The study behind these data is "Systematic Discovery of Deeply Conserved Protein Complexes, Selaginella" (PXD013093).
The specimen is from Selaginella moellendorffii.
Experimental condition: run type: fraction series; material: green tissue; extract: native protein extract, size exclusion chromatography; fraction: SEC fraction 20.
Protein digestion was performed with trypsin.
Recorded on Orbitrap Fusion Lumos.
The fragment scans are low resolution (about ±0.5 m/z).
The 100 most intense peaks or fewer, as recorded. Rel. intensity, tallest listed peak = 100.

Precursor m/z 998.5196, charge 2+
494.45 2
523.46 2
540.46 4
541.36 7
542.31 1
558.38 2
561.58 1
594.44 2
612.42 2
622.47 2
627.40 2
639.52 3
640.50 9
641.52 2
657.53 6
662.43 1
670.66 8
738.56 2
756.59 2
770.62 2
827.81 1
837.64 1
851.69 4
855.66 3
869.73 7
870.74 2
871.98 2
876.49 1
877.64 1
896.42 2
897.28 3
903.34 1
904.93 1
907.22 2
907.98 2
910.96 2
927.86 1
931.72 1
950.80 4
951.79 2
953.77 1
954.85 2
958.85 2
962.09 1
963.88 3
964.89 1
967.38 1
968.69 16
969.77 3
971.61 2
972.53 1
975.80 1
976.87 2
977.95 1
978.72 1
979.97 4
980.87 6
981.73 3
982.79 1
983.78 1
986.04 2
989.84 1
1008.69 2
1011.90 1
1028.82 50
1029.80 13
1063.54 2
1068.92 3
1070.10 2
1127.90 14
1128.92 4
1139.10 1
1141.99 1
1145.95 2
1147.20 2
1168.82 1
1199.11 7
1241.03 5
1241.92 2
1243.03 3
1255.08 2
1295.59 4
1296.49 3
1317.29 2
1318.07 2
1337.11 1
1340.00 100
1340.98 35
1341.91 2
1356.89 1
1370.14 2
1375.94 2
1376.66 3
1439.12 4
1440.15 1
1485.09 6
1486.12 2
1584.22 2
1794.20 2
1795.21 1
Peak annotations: y11 1243.03, y12 +P 1340.00, y12 2+ 670.66, y13 +V 1439.12, b7 657.53, b9 +PP 851.69, y10-H2O 1127.90, b6-H2O 540.46, b6-NH3 541.36, b7-H2O 639.52, b7-NH3 640.50, b6-NH3 13C 542.31, b7-NH3 13C 641.52, y12 13C 1340.98, y13 13C 1440.15
Peptide matches:
1. SAVDNAVPPGVLDVWGIMR [98%]
Theoretical neutral mass: 1995.0248 Da
Bond coverage: 4 of 18
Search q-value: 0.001